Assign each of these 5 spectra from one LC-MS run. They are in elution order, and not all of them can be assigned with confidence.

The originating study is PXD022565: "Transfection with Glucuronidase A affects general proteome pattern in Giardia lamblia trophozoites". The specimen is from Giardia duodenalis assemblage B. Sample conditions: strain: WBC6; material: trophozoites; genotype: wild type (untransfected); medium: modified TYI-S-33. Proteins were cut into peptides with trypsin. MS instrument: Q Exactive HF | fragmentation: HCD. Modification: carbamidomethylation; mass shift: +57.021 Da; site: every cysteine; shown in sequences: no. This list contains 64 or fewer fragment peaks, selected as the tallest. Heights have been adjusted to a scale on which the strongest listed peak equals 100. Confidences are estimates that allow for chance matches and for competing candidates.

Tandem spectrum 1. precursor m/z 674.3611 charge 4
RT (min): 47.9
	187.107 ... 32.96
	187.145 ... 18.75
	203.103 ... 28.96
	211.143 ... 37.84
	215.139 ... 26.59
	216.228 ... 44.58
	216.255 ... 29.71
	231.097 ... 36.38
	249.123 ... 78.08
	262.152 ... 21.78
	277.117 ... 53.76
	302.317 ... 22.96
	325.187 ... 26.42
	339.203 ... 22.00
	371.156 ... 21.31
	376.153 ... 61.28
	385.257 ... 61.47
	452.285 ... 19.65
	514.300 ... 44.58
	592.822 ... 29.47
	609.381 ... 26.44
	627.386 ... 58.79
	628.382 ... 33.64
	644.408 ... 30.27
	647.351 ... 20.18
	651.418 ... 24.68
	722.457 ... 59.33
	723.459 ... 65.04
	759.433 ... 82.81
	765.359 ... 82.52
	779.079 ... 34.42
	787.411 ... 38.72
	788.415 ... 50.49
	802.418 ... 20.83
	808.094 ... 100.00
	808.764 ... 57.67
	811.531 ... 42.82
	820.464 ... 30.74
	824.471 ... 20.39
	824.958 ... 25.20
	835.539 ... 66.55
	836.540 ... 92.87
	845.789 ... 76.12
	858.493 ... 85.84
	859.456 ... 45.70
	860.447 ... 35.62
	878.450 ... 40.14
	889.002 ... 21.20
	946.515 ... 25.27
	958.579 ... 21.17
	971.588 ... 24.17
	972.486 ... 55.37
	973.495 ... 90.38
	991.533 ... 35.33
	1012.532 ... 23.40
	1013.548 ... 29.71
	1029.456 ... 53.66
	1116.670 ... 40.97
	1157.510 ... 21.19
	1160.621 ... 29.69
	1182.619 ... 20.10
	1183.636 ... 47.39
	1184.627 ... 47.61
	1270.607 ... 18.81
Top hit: SALSNDTLDKEILDQIRGDHILAR picked at isotope +1 0.90
Peak labels:
	187.107 ... 32.96 ?
	187.145 ... 18.75 ?
	203.103 ... 28.96 ?
	211.143 ... 37.84 ?
	215.139 ... 26.59 ?
	216.228 ... 44.58 ?
	216.255 ... 29.71 ?
	231.097 ... 36.38 ?
	249.123 ... 78.08 ?
	262.152 ... 21.78 ?
	277.117 ... 53.76 ?
	302.317 ... 22.96 ?
	325.187 ... 26.42 ?
	339.203 ... 22.00 ?
	371.156 ... 21.31 ?
	376.153 ... 61.28 ?
	385.257 ... 61.47 ?
	452.285 ... 19.65 ?
	514.300 ... 44.58 ?
	592.822 ... 29.47 ?
	609.381 ... 26.44 y5
	627.386 ... 58.79 ?
	628.382 ... 33.64 ?
	644.408 ... 30.27 ?
	647.351 ... 20.18 y11^2+
	651.418 ... 24.68 ?
	722.457 ... 59.33 ?
	723.459 ... 65.04 ?
	759.433 ... 82.81 ?
	765.359 ... 82.52 ?
	779.079 ... 34.42 b21^3+
	787.411 ... 38.72 ?
	788.415 ... 50.49 ?
	802.418 ... 20.83 ?
	808.094 ... 100.00 y21^3+
	808.764 ... 57.67 ?
	811.531 ... 42.82 ?
	820.464 ... 30.74 ?
	824.471 ... 20.39 ?
	824.958 ... 25.20 y14^2+
	835.539 ... 66.55 ?
	836.540 ... 92.87 ?
	845.789 ... 76.12 y22^3+
	858.493 ... 85.84 ?
	859.456 ... 45.70 ?
	860.447 ... 35.62 ?
	878.450 ... 40.14 ?
	889.002 ... 21.20 y15^2+
	946.515 ... 25.27 y16^2+
	958.579 ... 21.17 ?
	971.588 ... 24.17 ?
	972.486 ... 55.37 ?
	973.495 ... 90.38 ?
	991.533 ... 35.33 ?
	1012.532 ... 23.40 ?
	1013.548 ... 29.71 ?
	1029.456 ... 53.66 ?
	1116.670 ... 40.97 ?
	1157.510 ... 21.19 b11-NH3
	1160.621 ... 29.69 ?
	1182.619 ... 20.10 ?
	1183.636 ... 47.39 ?
	1184.627 ... 47.61 ?
	1270.607 ... 18.81 b12-NH3

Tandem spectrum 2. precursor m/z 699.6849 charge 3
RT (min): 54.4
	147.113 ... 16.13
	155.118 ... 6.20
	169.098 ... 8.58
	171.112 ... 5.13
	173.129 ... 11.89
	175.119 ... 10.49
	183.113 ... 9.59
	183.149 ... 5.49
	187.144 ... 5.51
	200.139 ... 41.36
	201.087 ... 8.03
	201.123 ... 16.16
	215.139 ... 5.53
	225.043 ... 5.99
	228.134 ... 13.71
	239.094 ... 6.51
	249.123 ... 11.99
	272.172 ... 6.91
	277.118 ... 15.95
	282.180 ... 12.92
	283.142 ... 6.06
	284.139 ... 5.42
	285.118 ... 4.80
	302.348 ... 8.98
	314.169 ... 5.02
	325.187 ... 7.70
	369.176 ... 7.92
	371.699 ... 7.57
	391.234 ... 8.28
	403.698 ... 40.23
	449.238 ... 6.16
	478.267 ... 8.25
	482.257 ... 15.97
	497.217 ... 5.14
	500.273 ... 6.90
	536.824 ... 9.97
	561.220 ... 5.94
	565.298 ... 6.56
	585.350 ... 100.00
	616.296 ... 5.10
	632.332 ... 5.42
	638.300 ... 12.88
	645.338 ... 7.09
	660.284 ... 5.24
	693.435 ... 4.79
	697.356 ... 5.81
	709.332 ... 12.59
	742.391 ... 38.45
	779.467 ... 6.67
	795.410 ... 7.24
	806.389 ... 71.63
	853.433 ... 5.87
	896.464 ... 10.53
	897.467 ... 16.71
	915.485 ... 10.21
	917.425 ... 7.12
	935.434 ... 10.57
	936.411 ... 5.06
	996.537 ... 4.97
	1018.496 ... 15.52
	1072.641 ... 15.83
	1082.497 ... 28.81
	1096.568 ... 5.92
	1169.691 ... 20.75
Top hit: LSVAELTNSVFEPANMM[+15.9949]VK picked at isotope +1 0.50; else LSVAELTNSVFEPANM[+15.9949]MVK picked at isotope +1 0.45
Localization is not certain.
Peak labels for the first candidate:
	147.113 ... 16.13 y1
	155.118 ... 6.20 ?
	169.098 ... 8.58 ?
	171.112 ... 5.13 ?
	173.129 ... 11.89 a2
	175.119 ... 10.49 ?
	183.113 ... 9.59 b2-H2O
	183.149 ... 5.49 ?
	187.144 ... 5.51 ?
	200.139 ... 41.36 ?
	201.087 ... 8.03 ?
	201.123 ... 16.16 b2
	215.139 ... 5.53 ?
	225.043 ... 5.99 ?
	228.134 ... 13.71 ?
	239.094 ... 6.51 ?
	249.123 ... 11.99 ?
	272.172 ... 6.91 ?
	277.118 ... 15.95 ?
	282.180 ... 12.92 b3-H2O
	283.142 ... 6.06 PAN internal
	284.139 ... 5.42 ?
	285.118 ... 4.80 ?
	302.348 ... 8.98 ?
	314.169 ... 5.02 AEL internal
	325.187 ... 7.70 ?
	369.176 ... 7.92 ?
	371.699 ... 7.57 y7-CH4SO^2+
	391.234 ... 8.28 ?
	403.698 ... 40.23 y7^2+
	449.238 ... 6.16 ?
	478.267 ... 8.25 ?
	482.257 ... 15.97 b5-H2O
	497.217 ... 5.14 ?
	500.273 ... 6.90 b5
	536.824 ... 9.97 ?
	561.220 ... 5.94 ?
	565.298 ... 6.56 ?
	585.350 ... 100.00 ?
	616.296 ... 5.10 ?
	632.332 ... 5.42 ?
	638.300 ... 12.88 y5
	645.338 ... 7.09 y6-CH4SO
	660.284 ... 5.24 PANMM[+15.9949]V internal
	693.435 ... 4.79 ?
	697.356 ... 5.81 ?
	709.332 ... 12.59 y6
	742.391 ... 38.45 y7-CH4SO
	779.467 ... 6.67 ?
	795.410 ... 7.24 ?
	806.389 ... 71.63 y7
	853.433 ... 5.87 ?
	896.464 ... 10.53 ?
	897.467 ... 16.71 b9-H2O
	915.485 ... 10.21 b9
	917.425 ... 7.12 y8-H2O
	935.434 ... 10.57 y8
	936.411 ... 5.06 ?
	996.537 ... 4.97 b10-H2O
	1018.496 ... 15.52 y9-CH4SO
	1072.641 ... 15.83 ?
	1082.497 ... 28.81 y9
	1096.568 ... 5.92 ?
	1169.691 ... 20.75 ?

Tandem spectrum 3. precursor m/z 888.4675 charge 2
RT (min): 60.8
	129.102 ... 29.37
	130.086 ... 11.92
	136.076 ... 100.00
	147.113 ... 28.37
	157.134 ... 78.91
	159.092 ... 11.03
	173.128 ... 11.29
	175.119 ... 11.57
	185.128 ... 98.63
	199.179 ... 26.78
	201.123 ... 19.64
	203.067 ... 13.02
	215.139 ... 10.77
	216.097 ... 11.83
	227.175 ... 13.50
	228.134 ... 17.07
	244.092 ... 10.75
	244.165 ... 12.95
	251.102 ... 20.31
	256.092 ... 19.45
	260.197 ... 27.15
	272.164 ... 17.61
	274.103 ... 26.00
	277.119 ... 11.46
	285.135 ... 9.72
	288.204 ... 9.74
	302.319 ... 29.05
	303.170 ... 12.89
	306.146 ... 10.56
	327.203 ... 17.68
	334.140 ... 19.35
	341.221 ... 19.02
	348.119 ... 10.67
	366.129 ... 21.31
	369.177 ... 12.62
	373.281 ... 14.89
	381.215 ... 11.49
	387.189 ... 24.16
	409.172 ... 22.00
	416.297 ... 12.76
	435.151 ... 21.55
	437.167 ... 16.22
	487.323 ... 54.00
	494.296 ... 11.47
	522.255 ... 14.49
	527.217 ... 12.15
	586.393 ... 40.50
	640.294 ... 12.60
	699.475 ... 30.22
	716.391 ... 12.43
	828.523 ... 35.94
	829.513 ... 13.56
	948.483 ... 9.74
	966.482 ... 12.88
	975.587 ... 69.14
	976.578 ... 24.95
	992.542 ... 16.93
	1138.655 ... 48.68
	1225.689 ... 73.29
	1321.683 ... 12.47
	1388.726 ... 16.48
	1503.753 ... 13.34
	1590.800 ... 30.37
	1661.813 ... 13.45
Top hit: IASDYSYFEIVNLLK picked at isotope +1 0.99
Peak labels:
	129.102 ... 29.37 y1-H2O
	130.086 ... 11.92 y1-NH3
	136.076 ... 100.00 Imm-Y
	147.113 ... 28.37 y1
	157.134 ... 78.91 a2
	159.092 ... 11.03 ?
	173.128 ... 11.29 ?
	175.119 ... 11.57 ?
	185.128 ... 98.63 b2
	199.179 ... 26.78 LL-CO internal
	201.123 ... 19.64 ?
	203.067 ... 13.02 SD internal
	215.139 ... 10.77 ?
	216.097 ... 11.83 ?
	227.175 ... 13.50 LL internal
	228.134 ... 17.07 NL internal
	244.092 ... 10.75 ?
	244.165 ... 12.95 a3
	251.102 ... 20.31 YS internal
	256.092 ... 19.45 ASD-H2O internal
	260.197 ... 27.15 y2
	272.164 ... 17.61 b3
	274.103 ... 26.00 ASD internal
	277.119 ... 11.46 FE internal
	285.135 ... 9.72 ?
	288.204 ... 9.74 ?
	302.319 ... 29.05 ?
	303.170 ... 12.89 ?
	306.146 ... 10.56 ?
	327.203 ... 17.68 IVN internal
	334.140 ... 19.35 ?
	341.221 ... 19.02 NLL internal
	348.119 ... 10.67 SDY-H2O internal
	366.129 ... 21.31 SDY internal
	369.177 ... 12.62 b4-H2O
	373.281 ... 14.89 y3
	381.215 ... 11.49 ?
	387.189 ... 24.16 b4
	409.172 ... 22.00 ?
	416.297 ... 12.76 ?
	435.151 ... 21.55 ?
	437.167 ... 16.22 ASDY internal
	487.323 ... 54.00 y4
	494.296 ... 11.47 ?
	522.255 ... 14.49 ?
	527.217 ... 12.15 SYFE internal
	586.393 ... 40.50 y5
	640.294 ... 12.60 ?
	699.475 ... 30.22 y6
	716.391 ... 12.43 ?
	828.523 ... 35.94 y7
	829.513 ... 13.56 ?
	948.483 ... 9.74 ?
	966.482 ... 12.88 ?
	975.587 ... 69.14 y8
	976.578 ... 24.95 ?
	992.542 ... 16.93 ?
	1138.655 ... 48.68 y9
	1225.689 ... 73.29 y10
	1321.683 ... 12.47 ?
	1388.726 ... 16.48 y11
	1503.753 ... 13.34 y12
	1590.800 ... 30.37 y13
	1661.813 ... 13.45 y14

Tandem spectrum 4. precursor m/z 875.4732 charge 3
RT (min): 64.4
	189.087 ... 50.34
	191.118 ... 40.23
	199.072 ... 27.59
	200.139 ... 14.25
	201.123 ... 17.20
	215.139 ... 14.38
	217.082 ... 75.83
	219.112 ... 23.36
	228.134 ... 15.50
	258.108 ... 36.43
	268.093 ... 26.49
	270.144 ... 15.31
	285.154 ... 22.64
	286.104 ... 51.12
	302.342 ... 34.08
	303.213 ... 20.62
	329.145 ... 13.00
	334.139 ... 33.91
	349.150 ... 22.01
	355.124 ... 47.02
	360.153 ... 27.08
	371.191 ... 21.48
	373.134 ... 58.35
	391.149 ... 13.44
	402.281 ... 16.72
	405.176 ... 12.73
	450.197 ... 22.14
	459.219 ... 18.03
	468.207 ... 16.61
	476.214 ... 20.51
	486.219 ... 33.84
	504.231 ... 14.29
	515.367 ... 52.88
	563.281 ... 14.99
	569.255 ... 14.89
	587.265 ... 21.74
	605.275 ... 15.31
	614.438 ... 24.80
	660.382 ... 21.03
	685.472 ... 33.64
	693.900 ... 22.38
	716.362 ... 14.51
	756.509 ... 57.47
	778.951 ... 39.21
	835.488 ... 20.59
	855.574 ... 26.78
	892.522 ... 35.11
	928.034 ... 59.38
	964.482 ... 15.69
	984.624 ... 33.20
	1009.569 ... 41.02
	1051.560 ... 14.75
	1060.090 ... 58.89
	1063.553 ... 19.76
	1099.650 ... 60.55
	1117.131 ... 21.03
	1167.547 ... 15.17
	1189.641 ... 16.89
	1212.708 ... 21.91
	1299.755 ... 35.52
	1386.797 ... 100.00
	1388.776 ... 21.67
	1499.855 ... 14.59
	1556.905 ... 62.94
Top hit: DTSSLTYANLGISSIDEVAAVIVRK picked at isotope +2 0.99
Peak labels:
	189.087 ... 50.34 a2
	191.118 ... 40.23 ?
	199.072 ... 27.59 b2-H2O
	200.139 ... 14.25 NL-CO internal
	201.123 ... 17.20 SL internal
	215.139 ... 14.38 LT internal
	217.082 ... 75.83 b2
	219.112 ... 23.36 ?
	228.134 ... 15.50 NL internal
	258.108 ... 36.43 ?
	268.093 ... 26.49 ?
	270.144 ... 15.31 ?
	285.154 ... 22.64 NLG internal
	286.104 ... 51.12 b3-H2O
	302.342 ... 34.08 ?
	303.213 ... 20.62 y2
	329.145 ... 13.00 ?
	334.139 ... 33.91 ?
	349.150 ... 22.01 YAN internal
	355.124 ... 47.02 ?
	360.153 ... 27.08 ?
	371.191 ... 21.48 EVAA internal
	373.134 ... 58.35 b4-H2O
	391.149 ... 13.44 b4
	402.281 ... 16.72 y3
	405.176 ... 12.73 ?
	450.197 ... 22.14 TYAN internal
	459.219 ... 18.03 ?
	468.207 ... 16.61 ?
	476.214 ... 20.51 ?
	486.219 ... 33.84 b5-H2O
	504.231 ... 14.29 b5
	515.367 ... 52.88 y4
	563.281 ... 14.99 ?
	569.255 ... 14.89 ?
	587.265 ... 21.74 b6-H2O
	605.275 ... 15.31 b6
	614.438 ... 24.80 y5
	660.382 ... 21.03 ?
	685.472 ... 33.64 y6
	693.900 ... 22.38 y13^2+
	716.362 ... 14.51 ?
	756.509 ... 57.47 y7
	778.951 ... 39.21 y15^2+
	835.488 ... 20.59 y16^2+
	855.574 ... 26.78 y8
	892.522 ... 35.11 y17^2+
	928.034 ... 59.38 y18^2+
	964.482 ... 15.69 ?
	984.624 ... 33.20 y9
	1009.569 ... 41.02 y19^2+
	1051.560 ... 14.75 y20-NH3^2+
	1060.090 ... 58.89 y20^2+
	1063.553 ... 19.76 ?
	1099.650 ... 60.55 y10
	1117.131 ... 21.03 ?
	1167.547 ... 15.17 ?
	1189.641 ... 16.89 ?
	1212.708 ... 21.91 ?
	1299.755 ... 35.52 y12
	1386.797 ... 100.00 y13
	1388.776 ... 21.67 ?
	1499.855 ... 14.59 y14
	1556.905 ... 62.94 y15

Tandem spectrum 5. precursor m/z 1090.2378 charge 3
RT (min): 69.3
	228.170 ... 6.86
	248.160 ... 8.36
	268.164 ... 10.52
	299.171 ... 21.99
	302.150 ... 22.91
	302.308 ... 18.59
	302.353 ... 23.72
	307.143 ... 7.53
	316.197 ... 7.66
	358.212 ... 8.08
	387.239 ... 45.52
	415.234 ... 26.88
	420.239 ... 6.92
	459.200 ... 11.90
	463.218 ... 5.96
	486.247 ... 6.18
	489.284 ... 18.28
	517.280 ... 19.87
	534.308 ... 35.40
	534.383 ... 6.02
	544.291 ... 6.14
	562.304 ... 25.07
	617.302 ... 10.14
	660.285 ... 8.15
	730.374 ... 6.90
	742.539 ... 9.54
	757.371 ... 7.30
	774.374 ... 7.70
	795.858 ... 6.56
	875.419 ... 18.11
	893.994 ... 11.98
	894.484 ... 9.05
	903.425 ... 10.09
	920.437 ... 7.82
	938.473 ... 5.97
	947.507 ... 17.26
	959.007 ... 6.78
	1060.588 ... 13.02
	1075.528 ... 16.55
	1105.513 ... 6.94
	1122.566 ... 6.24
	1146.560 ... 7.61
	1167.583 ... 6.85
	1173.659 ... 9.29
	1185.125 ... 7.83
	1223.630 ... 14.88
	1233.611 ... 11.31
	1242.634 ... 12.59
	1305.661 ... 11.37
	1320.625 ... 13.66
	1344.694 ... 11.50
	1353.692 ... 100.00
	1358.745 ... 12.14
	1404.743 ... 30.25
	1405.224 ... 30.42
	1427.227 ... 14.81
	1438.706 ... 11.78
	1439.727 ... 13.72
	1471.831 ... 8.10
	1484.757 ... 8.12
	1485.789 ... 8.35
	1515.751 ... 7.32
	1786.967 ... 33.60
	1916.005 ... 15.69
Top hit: FGPLFPYTTNTIEPSMLGQIISTVRDELK picked at isotope +1 0.90
Peak labels:
	228.170 ... 6.86 ?
	248.160 ... 8.36 ?
	268.164 ... 10.52 GPL internal
	299.171 ... 21.99 LGQ internal
	302.150 ... 22.91 b3
	302.308 ... 18.59 ?
	302.353 ... 23.72 ?
	307.143 ... 7.53 ?
	316.197 ... 7.66 ?
	358.212 ... 8.08 PLF internal
	387.239 ... 45.52 a4
	415.234 ... 26.88 b4
	420.239 ... 6.92 ?
	459.200 ... 11.90 ?
	463.218 ... 5.96 PYTT internal
	486.247 ... 6.18 y4-H2O
	489.284 ... 18.28 ?
	517.280 ... 19.87 ?
	534.308 ... 35.40 ?
	534.383 ... 6.02 ?
	544.291 ... 6.14 b5-H2O
	562.304 ... 25.07 b5
	617.302 ... 10.14 ?
	660.285 ... 8.15 ?
	730.374 ... 6.90 ?
	742.539 ... 9.54 ?
	757.371 ... 7.30 ?
	774.374 ... 7.70 ?
	795.858 ... 6.56 ?
	875.419 ... 18.11 ?
	893.994 ... 11.98 y16^2+
	894.484 ... 9.05 ?
	903.425 ... 10.09 ?
	920.437 ... 7.82 ?
	938.473 ... 5.97 ?
	947.507 ... 17.26 y8
	959.007 ... 6.78 ?
	1060.588 ... 13.02 y9
	1075.528 ... 16.55 ?
	1105.513 ... 6.94 ?
	1122.566 ... 6.24 ?
	1146.560 ... 7.61 ?
	1167.583 ... 6.85 ?
	1173.659 ... 9.29 y10
	1185.125 ... 7.83 ?
	1223.630 ... 14.88 y22^2+
	1233.611 ... 11.31 ?
	1242.634 ... 12.59 ?
	1305.661 ... 11.37 ?
	1320.625 ... 13.66 ?
	1344.694 ... 11.50 y24-H2O^2+
	1353.692 ... 100.00 y24^2+
	1358.745 ... 12.14 y12
	1404.743 ... 30.25 ?
	1405.224 ... 30.42 ?
	1427.227 ... 14.81 y25^2+
	1438.706 ... 11.78 ?
	1439.727 ... 13.72 ?
	1471.831 ... 8.10 y13
	1484.757 ... 8.12 ?
	1485.789 ... 8.35 ?
	1515.751 ... 7.32 ?
	1786.967 ... 33.60 y16
	1916.005 ... 15.69 y17